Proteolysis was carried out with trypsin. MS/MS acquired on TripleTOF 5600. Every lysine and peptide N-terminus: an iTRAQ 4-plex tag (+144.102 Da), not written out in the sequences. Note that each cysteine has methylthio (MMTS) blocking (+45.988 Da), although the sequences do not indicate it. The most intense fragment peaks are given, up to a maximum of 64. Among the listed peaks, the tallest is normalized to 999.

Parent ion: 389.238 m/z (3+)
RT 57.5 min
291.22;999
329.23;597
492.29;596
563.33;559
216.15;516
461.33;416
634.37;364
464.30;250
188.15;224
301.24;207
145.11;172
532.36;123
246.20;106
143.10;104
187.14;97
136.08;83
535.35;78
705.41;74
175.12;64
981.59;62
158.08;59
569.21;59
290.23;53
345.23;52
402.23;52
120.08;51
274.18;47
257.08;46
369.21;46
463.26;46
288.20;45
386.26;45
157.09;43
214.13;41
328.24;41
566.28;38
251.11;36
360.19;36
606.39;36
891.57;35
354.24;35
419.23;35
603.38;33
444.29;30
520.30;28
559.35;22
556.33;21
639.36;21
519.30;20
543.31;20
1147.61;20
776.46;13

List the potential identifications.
{"AIYAAAAVK": 0.99}

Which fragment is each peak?
y1: 291.22
y3: 461.33
y4: 532.36
b1: 216.15
b2: 329.23
b3: 492.29
b4: 563.33
b5: 634.37
b6: 705.41
y3-NH3: 444.29
a1: 188.15
a2: 301.24
a3: 464.30
internal-IYAA: 419.23
imm Y: 136.08
intact tag: 145.11

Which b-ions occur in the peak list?
b1, b2, b3, b4, b5 and b6.

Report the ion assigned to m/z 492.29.
m/z 492.29 is identified as b3, representing the first 3 residues (AIY), charge 1+.

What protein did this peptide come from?
ABC transporter substrate-binding protein (DN052_12975, A0A2W1KD37), residues 293 to 301.